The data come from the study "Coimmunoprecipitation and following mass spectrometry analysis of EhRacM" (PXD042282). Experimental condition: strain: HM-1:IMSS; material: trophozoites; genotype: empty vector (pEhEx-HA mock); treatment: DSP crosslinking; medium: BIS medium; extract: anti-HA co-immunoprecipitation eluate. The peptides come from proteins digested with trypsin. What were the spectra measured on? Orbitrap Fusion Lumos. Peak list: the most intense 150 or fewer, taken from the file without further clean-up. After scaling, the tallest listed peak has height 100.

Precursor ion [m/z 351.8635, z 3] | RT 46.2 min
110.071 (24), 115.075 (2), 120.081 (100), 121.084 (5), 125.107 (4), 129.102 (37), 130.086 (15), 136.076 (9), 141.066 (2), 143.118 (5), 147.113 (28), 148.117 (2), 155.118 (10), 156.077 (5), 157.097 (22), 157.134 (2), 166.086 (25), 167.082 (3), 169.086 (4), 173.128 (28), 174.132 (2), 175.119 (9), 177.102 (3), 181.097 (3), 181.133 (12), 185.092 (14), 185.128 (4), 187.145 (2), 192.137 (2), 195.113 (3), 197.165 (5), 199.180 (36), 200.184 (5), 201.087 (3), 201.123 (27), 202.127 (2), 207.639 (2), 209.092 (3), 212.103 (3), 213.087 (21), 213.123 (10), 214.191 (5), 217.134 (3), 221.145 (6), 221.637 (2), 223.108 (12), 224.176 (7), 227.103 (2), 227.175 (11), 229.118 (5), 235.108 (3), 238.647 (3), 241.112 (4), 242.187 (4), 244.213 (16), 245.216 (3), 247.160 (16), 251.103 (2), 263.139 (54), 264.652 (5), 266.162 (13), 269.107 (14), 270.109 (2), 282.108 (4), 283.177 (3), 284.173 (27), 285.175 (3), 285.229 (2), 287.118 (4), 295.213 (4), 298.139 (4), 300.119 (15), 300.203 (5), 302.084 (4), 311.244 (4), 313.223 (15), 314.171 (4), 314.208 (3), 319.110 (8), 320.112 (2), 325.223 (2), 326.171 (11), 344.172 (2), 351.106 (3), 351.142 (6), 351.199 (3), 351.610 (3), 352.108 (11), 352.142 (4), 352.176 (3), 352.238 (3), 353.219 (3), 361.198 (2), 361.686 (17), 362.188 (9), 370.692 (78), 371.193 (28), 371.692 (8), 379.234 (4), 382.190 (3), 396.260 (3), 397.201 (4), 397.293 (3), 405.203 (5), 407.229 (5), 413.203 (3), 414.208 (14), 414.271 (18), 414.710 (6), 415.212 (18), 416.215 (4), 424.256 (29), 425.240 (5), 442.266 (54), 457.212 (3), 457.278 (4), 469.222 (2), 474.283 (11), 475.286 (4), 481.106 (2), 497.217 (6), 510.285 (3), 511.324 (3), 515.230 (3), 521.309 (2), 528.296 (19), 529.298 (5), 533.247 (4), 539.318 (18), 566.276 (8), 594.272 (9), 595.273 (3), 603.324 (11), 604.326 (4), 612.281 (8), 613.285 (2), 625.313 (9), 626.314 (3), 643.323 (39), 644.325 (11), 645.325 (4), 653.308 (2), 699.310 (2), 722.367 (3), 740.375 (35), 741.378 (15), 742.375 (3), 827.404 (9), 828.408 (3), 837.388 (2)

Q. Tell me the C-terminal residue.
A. Lysine (K)

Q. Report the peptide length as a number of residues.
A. 9 residues long.

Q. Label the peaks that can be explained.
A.
ion	m/z
immonium H	110.071
y1-H2O	129.102
y1-NH3	130.086
y1	147.113
y1 iso1	148.117
a2	199.180
a2 iso1	200.184
b2	227.175
y4 2+	264.652
y2-H2O	266.162
internal SPD-H2O	282.108
y2	284.173
y2 iso1	285.175
internal SPD	300.119
y8 3+	314.171
b3	314.208
internal PDI	326.171
y6-H2O 2+	361.686
y6-H2O 2+ iso1	362.188
y6 2+	370.692
y6 2+ iso1	371.193
y6 2+ iso2	371.692
internal IMH	382.190
y3-H2O	397.201
y7-H2O 2+	405.203
internal LSPD	413.203
y7 2+	414.208
y7 2+ iso1	414.710
y3	415.212
y3 iso1	416.215
internal PDIM	457.212
internal DIMH	497.217
y4-H2O	510.285
y4	528.296
y4 iso1	529.298
internal PDIMH	594.272
internal PDIMH iso1	595.273
y5-H2O	625.313
y5-H2O iso1	626.314
y5	643.323
y5 iso1	644.325
y5 iso2	645.325
y6-H2O	722.367
y6	740.375
y6 iso1	741.378
y6 iso2	742.375
y7	827.404
y7 iso1	828.408

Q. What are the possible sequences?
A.
* ILSPDIMHK [99%]